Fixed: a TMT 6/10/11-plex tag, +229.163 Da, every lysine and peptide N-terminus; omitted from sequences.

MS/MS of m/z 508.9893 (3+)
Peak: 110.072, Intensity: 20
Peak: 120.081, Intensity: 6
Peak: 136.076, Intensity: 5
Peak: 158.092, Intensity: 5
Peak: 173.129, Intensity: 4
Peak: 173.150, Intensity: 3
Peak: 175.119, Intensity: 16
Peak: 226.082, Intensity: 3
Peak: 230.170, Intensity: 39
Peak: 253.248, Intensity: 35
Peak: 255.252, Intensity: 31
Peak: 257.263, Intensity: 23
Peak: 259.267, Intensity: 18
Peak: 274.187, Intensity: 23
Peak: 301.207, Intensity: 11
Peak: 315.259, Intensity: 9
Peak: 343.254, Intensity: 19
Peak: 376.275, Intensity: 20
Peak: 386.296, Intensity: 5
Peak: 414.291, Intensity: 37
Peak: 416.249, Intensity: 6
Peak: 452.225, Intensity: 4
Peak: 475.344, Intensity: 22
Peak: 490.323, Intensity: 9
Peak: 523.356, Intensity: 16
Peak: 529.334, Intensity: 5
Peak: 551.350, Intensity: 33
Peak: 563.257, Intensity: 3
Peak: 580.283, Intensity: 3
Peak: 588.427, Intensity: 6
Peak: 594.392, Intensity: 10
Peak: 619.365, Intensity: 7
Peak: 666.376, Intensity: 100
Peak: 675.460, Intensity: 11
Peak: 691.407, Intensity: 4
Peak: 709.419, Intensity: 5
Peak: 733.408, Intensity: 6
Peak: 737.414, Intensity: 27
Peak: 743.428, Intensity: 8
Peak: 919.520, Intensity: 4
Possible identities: {"ALHDALSIVK": "99%"}
PTMs: only the fixed ones
Elemental formula: C64[13C]8H123N15[15N]2O18
Calculated monoisotopic mass: 1523.9441 Da
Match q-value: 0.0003
Measured neutral mass: 1523.946 Da
Stretches of unproven order: none
Labelled peaks:
m/z 666.376: b4
m/z 230.170: intact tag
m/z 414.291: b2
m/z 551.350: b3
m/z 737.414: b5
m/z 475.344: y2
m/z 376.275: y1
m/z 110.072: imm. H
m/z 523.356: a3
m/z 675.460: y4
m/z 301.207: b1
m/z 588.427: y3
m/z 709.419: a5
m/z 386.296: a2
m/z 919.520: b7-H2O

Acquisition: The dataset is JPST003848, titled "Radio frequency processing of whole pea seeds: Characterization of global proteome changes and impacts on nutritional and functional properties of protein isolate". Sample origin: Lathyrus oleraceus subsp. oleraceus. Experimental condition: material: seed protein isolate. enzyme=trypsin. Spectra were acquired on Q Exactive.